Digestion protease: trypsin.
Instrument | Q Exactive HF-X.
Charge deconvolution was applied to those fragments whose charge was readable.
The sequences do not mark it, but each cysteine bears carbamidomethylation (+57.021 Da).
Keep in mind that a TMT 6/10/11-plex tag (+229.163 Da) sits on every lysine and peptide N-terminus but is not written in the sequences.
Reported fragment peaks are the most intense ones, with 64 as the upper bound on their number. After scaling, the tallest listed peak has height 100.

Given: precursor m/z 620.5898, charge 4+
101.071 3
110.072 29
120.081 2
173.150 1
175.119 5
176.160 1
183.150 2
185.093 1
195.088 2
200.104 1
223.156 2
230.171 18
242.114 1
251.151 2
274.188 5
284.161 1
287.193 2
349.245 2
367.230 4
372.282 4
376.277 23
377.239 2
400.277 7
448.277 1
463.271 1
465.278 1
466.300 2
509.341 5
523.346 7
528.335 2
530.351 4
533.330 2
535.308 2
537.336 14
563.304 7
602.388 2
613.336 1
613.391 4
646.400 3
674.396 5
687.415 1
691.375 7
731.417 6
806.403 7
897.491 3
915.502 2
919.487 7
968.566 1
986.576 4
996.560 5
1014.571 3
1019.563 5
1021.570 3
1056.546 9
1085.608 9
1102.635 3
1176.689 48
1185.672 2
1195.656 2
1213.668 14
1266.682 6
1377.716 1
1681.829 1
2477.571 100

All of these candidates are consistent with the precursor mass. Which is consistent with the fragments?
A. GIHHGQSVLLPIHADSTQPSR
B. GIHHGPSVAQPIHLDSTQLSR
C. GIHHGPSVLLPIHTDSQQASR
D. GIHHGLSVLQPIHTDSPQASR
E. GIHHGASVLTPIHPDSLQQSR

Answer: B
The counts of b and y ions that match are 6 for A, 15 for B, 8 for C, 6 for D and 6 for E.

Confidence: near certain, 99%
Fragment ions: [(101.071, "immonium Q"), (110.072, "immonium H"), (175.119, "y1"), (230.171, "whole tag"), (242.114, "internal-GPS"), (284.161, "internal-PSV"), (287.193, "b1"), (372.282, "a2"), (400.277, "b2"), (509.341, "a3"), (537.336, "b3"), (646.400, "a4"), (674.396, "b4"), (691.375, "y6"), (731.417, "b5"), (806.403, "y7"), (897.491, "b7-H2O"), (915.502, "b7"), (919.487, "y8"), (986.576, "a8"), (996.560, "b8-H2O"), (1014.571, "b8"), (1056.546, "y9"), (1085.608, "b9"), (1185.672, "a10"), (1195.656, "b10-H2O"), (1213.668, "b10"), (1266.682, "y11"), (1377.716, "y12-NH3")]